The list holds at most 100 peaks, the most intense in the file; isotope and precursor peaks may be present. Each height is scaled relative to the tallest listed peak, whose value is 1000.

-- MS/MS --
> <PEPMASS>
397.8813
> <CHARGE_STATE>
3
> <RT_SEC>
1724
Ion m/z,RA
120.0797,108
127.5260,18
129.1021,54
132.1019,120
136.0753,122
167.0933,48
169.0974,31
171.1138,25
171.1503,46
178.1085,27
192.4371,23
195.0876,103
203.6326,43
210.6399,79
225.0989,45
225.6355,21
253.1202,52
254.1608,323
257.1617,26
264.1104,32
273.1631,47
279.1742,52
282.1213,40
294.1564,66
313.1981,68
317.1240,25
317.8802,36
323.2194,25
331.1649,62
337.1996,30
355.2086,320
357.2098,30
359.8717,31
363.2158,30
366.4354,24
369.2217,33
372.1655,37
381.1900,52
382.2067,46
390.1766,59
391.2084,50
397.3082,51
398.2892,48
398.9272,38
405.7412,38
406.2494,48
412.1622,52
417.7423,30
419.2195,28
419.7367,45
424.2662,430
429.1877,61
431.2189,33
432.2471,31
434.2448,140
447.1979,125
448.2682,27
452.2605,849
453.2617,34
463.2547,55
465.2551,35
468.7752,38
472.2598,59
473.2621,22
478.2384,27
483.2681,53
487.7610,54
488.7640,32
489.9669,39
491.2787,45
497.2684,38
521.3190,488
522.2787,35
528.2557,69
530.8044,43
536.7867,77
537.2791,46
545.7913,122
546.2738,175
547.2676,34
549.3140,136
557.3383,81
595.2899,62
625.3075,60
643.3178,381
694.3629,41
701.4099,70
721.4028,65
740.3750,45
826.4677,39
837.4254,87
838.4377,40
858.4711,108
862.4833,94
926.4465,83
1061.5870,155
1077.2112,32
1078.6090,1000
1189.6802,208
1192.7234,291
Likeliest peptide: TPRPPPVGHSF
Reliability: 99%
Modifications: none | Formula: C55H82N16O14 | Error: +2.0 ppm | Explained intensity: 47% | Protein: Histone-lysine N-methyltransferase 2C (KMT2C, Q8NEZ4) | Residues: 1904-1914 | Precursor neutral mass: 1190.622 Da
Annotated peaks:
immonium F 120.08
a2 171.11
b3++ 178.11
y2 253.12
GHS-H2O internal 264.11
GHS internal 282.12
VGH internal 294.16
b3-H2O 337.20
b3 355.21
y3-H2O 372.17
VGHS internal 381.19
y3 390.18
PVGH internal 391.21
y8++ 419.22
a4 424.27
y4-H2O 429.19
b4-H2O 434.24
y4 447.20
PRPP internal 448.27
b4 452.26
b4 iso1 453.26
PVGHS internal 478.24
y9++ 497.27
a5 521.32
y5-H2O 528.26
y10-H2O++ 536.79
y10-NH3++ 537.28
y10++ 545.79
y5 546.27
b5 549.31
y6-H2O 625.31
y6 643.32
y7 740.38
y8 837.43

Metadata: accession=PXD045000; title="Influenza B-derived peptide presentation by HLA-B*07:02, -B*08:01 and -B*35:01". The sample was obtained from Homo sapiens. Conditions of this sample: strain: C1R.B*07:02; material: B-lymphoblastoid cells; genotype: transfected with HLA-B*07:02; treatment: uninfected; extract: HLA class I peptides immunopurified with W6/32 antibody; fraction: pool 3. There was no protease digestion in this experiment. Data were collected on Q Exactive.